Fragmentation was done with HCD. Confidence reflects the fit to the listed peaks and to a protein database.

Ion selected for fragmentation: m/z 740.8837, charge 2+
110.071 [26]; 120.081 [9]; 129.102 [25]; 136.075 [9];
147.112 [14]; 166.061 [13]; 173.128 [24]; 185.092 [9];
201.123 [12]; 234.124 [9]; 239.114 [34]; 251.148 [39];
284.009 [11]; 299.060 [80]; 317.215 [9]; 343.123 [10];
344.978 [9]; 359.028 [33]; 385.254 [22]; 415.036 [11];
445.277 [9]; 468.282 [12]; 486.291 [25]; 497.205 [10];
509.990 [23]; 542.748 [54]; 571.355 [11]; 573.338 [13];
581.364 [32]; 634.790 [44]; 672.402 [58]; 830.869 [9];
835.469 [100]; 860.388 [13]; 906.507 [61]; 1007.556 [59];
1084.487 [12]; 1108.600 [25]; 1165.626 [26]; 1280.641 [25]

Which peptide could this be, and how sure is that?
LSDGTTAYVQQAVK, 0.99

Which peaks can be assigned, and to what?
129.102 → y1-H2O
136.075 → immonium Y
147.112 → y1
173.128 → a2
201.123 → b2
317.215 → y3
445.277 → y4
573.338 → y5
672.402 → y6
835.469 → y7
906.507 → y8
1007.556 → y9
1108.600 → y10
1165.626 → y11
1280.641 → y12

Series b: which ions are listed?
b2.